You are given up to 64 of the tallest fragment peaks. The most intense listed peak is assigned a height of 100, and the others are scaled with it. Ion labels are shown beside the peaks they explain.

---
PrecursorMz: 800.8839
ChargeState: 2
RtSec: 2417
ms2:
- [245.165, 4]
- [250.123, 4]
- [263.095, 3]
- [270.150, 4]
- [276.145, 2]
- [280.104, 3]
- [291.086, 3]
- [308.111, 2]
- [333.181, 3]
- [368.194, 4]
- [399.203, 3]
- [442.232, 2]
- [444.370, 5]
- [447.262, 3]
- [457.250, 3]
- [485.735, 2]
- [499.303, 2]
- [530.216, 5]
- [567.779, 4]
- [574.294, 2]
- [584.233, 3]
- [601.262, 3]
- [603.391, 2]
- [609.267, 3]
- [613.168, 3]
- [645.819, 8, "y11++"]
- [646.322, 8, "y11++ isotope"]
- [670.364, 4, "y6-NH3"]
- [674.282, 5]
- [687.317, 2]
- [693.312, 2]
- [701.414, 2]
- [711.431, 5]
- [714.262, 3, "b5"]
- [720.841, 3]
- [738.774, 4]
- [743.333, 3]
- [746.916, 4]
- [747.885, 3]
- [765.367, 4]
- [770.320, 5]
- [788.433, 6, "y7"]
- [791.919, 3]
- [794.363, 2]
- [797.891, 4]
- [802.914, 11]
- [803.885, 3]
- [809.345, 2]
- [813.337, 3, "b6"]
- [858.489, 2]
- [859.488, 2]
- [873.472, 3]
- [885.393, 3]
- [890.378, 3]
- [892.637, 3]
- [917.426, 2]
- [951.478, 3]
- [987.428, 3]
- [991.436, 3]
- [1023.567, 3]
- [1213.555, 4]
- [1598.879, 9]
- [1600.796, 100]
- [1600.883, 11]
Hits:
1. YFC(cam)QDVTNDGLLR - high, 85%
Monoisotopic mass: 1599.7351 Da
Intensity explained: 9%
Backbone bonds with an ion: 3 of 12
Observed mass: 1599.753 Da
Order taken from the database: Y1-F2, C3-D5, T7-R13

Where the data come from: Taxonomy: Arabidopsis thaliana. The sample: material: seedlings; time: 10 days; extract: anti-GFP immunoprecipitation. The digesting enzyme was trypsin. For these measurements the instrument was timsTOF Pro and fragmentation was done by CID.